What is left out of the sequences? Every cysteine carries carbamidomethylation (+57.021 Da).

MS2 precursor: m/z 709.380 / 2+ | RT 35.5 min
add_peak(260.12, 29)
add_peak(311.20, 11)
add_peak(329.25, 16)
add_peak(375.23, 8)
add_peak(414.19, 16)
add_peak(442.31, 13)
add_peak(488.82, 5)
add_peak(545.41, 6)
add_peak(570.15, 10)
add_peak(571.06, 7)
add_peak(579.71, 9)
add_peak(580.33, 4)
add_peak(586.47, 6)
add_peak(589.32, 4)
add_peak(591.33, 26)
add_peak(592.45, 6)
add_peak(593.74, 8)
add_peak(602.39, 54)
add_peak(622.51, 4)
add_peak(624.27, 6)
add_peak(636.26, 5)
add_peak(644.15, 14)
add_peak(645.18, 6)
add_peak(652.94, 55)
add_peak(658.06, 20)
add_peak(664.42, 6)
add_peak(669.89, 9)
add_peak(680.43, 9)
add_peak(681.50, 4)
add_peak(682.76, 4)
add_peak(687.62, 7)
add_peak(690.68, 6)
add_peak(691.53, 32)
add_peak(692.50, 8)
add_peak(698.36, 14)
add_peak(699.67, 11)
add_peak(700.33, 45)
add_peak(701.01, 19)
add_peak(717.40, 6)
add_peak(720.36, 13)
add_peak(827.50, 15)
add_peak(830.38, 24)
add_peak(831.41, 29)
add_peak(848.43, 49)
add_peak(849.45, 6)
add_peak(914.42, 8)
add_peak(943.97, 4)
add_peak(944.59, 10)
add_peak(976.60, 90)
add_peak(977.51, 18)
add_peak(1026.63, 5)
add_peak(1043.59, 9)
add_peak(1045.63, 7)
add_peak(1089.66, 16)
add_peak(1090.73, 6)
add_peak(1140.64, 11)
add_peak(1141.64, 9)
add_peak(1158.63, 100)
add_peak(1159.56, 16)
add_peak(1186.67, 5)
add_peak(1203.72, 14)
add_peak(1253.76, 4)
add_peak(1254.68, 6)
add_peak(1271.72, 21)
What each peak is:
ion	m/z
y2	260.12
b3-18	311.20
b3	329.25
y3	375.23
b7^2 or a4	414.19
b4	442.31
y8^2	488.82
y9^2	545.41
y5	591.33
y5 isotope	592.45
y10^2	602.39
y11^2	652.94
b6-18	680.43
b6	698.36
parent-18^2	700.33
y6	720.36
b7	827.50
y7-18	830.38
y7-17	831.41
y7	848.43
y7 isotope	849.45
b8	914.42
y8	976.60
y8 isotope	977.51
b9-17	1026.63
b9	1043.59
y9	1089.66
y9 isotope	1090.73
b10-18	1140.64
b10-18 isotope	1141.64
b10	1158.63
b10 isotope	1159.56
y10-17	1186.67
y10	1203.72
b11-18	1253.76
b11-17	1254.68
b11	1271.72
Top hit: ITNIKQESEDIK, 99%
PTMs: none
Formula: C60H104N16O23
Backbone bonds with an ion: 11 of 11
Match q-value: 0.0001
Organism: Staphylococcus aureus

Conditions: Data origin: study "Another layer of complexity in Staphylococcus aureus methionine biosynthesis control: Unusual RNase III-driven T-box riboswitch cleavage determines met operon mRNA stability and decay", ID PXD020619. Source organism: Staphylococcus aureus subsp. aureus str. Newman. Proteins were subjected to digestion with trypsin. Tandem mass spectra were obtained by CID. Expect fragment mass errors of up to 0.5 m/z.